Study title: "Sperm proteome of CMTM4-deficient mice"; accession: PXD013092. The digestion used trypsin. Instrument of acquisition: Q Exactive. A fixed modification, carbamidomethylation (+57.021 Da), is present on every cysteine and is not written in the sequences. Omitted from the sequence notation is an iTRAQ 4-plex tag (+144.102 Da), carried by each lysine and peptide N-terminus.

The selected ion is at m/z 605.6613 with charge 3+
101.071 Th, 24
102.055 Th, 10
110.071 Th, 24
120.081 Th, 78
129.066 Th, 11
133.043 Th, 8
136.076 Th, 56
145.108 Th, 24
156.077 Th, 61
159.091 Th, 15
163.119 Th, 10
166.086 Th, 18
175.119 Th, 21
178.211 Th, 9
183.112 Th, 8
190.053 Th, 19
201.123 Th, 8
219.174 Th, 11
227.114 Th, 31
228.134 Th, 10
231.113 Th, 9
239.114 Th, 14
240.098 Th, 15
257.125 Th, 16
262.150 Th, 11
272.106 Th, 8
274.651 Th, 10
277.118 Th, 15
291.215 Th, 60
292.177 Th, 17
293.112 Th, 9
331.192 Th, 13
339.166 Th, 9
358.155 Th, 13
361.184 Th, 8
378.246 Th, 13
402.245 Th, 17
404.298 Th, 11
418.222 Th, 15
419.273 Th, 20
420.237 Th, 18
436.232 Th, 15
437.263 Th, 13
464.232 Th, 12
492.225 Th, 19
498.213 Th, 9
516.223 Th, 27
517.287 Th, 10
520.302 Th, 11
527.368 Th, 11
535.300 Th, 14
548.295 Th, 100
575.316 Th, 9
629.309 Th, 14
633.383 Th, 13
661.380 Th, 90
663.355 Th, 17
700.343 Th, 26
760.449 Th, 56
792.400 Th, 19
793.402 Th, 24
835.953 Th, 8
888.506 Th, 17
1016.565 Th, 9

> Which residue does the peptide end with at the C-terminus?
That is histidine (H).

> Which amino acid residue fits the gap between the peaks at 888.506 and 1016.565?
Delta = 128.059; match: glutamine (Q) (residue mass 128.059).

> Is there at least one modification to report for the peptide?
No modification to report.

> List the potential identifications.
1) FQQLVQQVALGTMAH - 0.99

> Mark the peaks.
156.077 -> y(1) +H, 227.114 -> y(2) +A, 358.155 -> y(3) +M, 516.223 -> y(5) +GT, 629.309 -> y(6) +L, 700.343 -> y(7) +A, 292.177 -> b(1) +F, 420.237 -> b(2) +Q, 548.295 -> b(3) +Q, 661.380 -> b(4) +L, 760.449 -> b(5) +V, 888.506 -> b(6) +Q, 1016.565 -> b(7) +Q, 498.213 -> y(5)-H2O, 520.302 -> a(3), 633.383 -> a(4), 228.134 -> internal VQ, 257.125 -> internal QQ, 101.071 -> immonium Q, 110.071 -> immonium H, 120.081 -> immonium F, 145.108 -> whole tag

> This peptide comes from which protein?
Elongation factor Ts, mitochondrial (Tsfm, Q9CZR8), residues 133 to 147.

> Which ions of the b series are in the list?
b1, b2, b3, b4, b5, b6 and b7.